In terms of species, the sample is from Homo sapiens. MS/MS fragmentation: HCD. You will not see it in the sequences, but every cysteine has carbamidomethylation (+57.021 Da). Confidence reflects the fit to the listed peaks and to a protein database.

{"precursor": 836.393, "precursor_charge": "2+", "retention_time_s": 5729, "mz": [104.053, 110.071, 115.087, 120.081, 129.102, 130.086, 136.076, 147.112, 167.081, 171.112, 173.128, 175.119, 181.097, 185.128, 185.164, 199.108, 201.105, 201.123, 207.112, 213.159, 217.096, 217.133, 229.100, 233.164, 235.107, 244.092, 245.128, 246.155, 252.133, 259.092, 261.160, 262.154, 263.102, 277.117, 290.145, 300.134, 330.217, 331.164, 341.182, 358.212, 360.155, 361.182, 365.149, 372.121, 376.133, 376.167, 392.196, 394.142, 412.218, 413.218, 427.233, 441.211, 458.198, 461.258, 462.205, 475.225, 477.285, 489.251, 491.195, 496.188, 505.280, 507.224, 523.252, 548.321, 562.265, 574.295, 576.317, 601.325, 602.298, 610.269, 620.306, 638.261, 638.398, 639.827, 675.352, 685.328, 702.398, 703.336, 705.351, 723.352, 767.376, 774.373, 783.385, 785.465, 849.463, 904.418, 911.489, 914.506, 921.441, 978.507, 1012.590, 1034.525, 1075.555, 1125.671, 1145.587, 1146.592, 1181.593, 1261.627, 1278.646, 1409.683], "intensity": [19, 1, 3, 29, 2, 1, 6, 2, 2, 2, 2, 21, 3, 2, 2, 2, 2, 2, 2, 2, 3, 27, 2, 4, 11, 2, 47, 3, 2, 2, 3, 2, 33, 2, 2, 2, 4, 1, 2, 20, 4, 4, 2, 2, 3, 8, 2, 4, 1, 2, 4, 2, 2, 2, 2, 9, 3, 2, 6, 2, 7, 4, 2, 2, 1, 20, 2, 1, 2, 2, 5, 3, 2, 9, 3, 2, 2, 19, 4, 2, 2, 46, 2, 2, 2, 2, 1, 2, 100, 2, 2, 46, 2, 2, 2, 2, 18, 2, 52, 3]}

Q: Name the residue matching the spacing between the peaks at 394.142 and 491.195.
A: Gap: 97.053 | Match: proline (P) | Residue mass: 97.053

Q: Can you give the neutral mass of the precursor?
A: Evaluating 2 × (m/z − 1.00728) gives 1670.771 Da.

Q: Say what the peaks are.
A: 175.119 -> y(1); 290.145 -> y(2); 361.182 -> y(3); 475.225 -> y(4); 574.295 -> y(5); 703.336 -> y(6); 774.373 -> y(7); 921.441 -> y(8); 1034.525 -> y(9); 1181.593 -> y(10); 1278.646 -> y(11); 639.827 -> y(11)^2; 1409.683 -> y(12); 705.351 -> y(12)^2; 263.102 -> b(2); 394.142 -> b(3); 491.195 -> b(4); 638.261 -> b(5); 458.198 -> y(4)-17; 685.328 -> y(6)-18; 904.418 -> y(8)-17; 1261.627 -> y(11)-17; 376.133 -> b(3)-18; 235.107 -> a(2); 610.269 -> a(5); 201.105 -> int. MP-28; 217.133 -> int. PF-28; 229.100 -> int. MP; 233.164 -> int. FI-28; 245.128 -> int. PF; 261.160 -> int. FI; 358.212 -> int. PFI; 376.167 -> int. MPF; 489.251 -> int. MPFI; 505.280 -> int. PFIF; 576.317 -> int. PFIFA; 104.053 -> Imm-M; 120.081 -> Imm-F

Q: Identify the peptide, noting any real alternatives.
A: {"FDMPFIFAEVNADR": 0.99}

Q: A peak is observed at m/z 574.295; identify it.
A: m/z 574.295: y(5), the last 5 residues (VNADR), charge 1+.